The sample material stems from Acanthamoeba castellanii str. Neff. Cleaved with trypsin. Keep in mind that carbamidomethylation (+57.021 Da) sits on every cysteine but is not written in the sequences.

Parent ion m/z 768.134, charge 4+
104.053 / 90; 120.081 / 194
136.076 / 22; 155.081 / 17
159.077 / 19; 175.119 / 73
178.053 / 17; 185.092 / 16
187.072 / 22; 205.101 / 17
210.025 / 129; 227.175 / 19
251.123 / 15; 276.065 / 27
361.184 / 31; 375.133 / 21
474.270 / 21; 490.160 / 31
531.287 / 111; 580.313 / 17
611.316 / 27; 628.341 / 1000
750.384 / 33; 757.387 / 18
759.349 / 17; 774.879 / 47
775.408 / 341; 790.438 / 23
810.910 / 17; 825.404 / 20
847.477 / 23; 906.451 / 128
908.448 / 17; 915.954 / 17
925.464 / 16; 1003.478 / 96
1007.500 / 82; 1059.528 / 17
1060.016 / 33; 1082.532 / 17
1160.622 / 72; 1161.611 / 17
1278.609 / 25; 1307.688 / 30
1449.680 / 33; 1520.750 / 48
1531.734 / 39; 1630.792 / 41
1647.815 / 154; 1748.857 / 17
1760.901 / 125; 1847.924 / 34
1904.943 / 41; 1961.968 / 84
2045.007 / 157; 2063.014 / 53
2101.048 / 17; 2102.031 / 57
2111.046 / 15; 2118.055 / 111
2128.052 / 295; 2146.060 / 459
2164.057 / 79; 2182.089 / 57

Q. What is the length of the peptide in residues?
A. Peptide length = 28 residues.

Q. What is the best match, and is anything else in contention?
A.
- CDVDIRKDLYGNVVLSGGTTMFPGIADR, probability 99%

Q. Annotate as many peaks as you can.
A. 175.12 [y1] | 361.18 [y3] | 474.27 [y4] | 531.29 [y5] | 628.34 [y6] | 775.41 [y7] | 906.45 [y8] | 1007.50 [y9] | 276.07 [b2] | 375.13 [b3] | 490.16 [b4] | 759.35 [b6] | 1278.61 [b10] | 1449.68 [b12] | 774.88 [b13²⁺] | 1647.82 [b14] | 1760.90 [b15] | 1847.92 [b16] | 1904.94 [b17] | 1961.97 [b18] | 2063.01 [b19] | 2164.06 [b20] | 1082.53 [b20²⁺] | 611.32 [y6-NH3] | 757.39 [y7-H2O] | 1531.73 [b13-NH3] | 1630.79 [b14-NH3] | 915.95 [b16-NH3²⁺] | 2045.01 [b19-H2O] | 2146.06 [b20-H2O] | 155.08 [int. PG] | 159.08 [int. GT] | 187.07 [int. AD] | 104.05 [imm. M] | 120.08 [imm. F] | 136.08 [imm. Y]

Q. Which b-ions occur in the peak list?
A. b2, b3, b4, b6, b10, b12, b13, b14, b15, b16, b17, b18, b19 and b20.

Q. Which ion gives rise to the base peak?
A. m/z 628.341 is identified as y6, representing the last 6 residues (PGIADR), charge 1+.

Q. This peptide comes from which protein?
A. Actin1 (ACA1_284850, L8H9T7), residues 479 to 506 (shared; other genes: 5).

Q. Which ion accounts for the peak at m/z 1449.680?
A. The peak at m/z 1449.680 comes from b12, that is, the first 12 residues (CDVDIRKDLYGN), charge 1+.